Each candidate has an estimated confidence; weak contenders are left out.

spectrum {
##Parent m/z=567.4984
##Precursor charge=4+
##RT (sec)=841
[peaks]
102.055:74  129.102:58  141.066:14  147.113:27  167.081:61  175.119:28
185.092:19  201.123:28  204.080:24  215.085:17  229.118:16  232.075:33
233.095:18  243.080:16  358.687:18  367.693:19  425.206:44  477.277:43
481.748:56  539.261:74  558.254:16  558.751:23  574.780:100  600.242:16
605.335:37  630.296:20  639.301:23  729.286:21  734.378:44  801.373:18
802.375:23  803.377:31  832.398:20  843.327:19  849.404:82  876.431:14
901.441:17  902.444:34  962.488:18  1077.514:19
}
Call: EMDKNENEEADLDEQSSKR
Probability correct: 99%
Elemental formula: C88H143N27O41S | Monoisotopic mass: 2265.9655 Da | Matched intensity: 65% | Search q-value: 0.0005 | Taxon: Homo sapiens | Measured neutral mass: 2265.964 Da | Order not fixed by the main ion series: E1-E8, S16-K18
Interpreted peaks:
m/z 175.119: y1
m/z 477.277: y4
m/z 605.335: y5
m/z 734.378: y6
m/z 367.693: y6 2+
m/z 849.404: y7
m/z 425.206: y7 2+
m/z 962.488: y8
m/z 481.748: y8 2+
m/z 1077.514: y9
m/z 539.261: y9 2+
m/z 574.780: y10 2+
m/z 639.301: y11 2+
m/z 358.687: y6-H2O 2+
m/z 630.296: y11-H2O 2+
m/z 243.080: b2-H2O
m/z 600.242: b5-H2O
m/z 729.286: b6-H2O
m/z 843.327: b7-H2O
m/z 102.055: a1
m/z 233.095: a2
m/z 201.123: DL-CO internal
m/z 229.118: DL internal

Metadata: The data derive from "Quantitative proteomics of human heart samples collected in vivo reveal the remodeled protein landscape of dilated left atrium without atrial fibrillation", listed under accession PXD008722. The origin of the sample is Homo sapiens. Sample details: material: right atrium biopsy; clinical group: mitral valve regurgitation; fraction: 5. Digestion of the proteins employed trypsin. Instrument: Q Exactive, HCD.